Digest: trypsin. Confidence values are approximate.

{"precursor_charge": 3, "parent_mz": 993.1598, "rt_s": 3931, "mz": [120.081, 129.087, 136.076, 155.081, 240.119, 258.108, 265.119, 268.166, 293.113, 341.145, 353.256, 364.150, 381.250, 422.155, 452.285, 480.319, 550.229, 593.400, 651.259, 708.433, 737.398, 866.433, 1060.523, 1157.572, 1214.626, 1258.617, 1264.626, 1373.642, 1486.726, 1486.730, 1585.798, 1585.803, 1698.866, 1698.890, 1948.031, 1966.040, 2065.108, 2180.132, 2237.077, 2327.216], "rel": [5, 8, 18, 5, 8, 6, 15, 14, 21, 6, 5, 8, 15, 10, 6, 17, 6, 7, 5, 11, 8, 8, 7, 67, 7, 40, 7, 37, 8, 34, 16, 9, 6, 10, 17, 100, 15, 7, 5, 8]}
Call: YEEQTFDVPGLLVIDTPGHESFTNLR
Reliability: secure, 99%
Modifications: none
Formula: C134H201N33O44
Mass error: +2.4 ppm
Neutral mass: 2976.458 Da
Peak identities:
120.081 → imm(F)
136.076 → imm(Y)
155.081 → int PG
258.108 → int EQ
265.119 → a2+
268.166 → int PGL
293.113 → b2+
364.150 → int TFD
381.250 → int PGLL
422.155 → b3+
480.319 → int PGLLV
593.400 → int PGLLVI
651.259 → b5+
737.398 → y6+
866.433 → y7+
1060.523 → y9+
1157.572 → y10+
1214.626 → y22++
1258.617 → y11+
1373.642 → y12+
1486.730 → y13+
1585.798 → y14+
1698.890 → y15+
1948.031 → y18-H2O+
1966.040 → y18+
2065.108 → y19+
2180.132 → y20+
2327.216 → y21+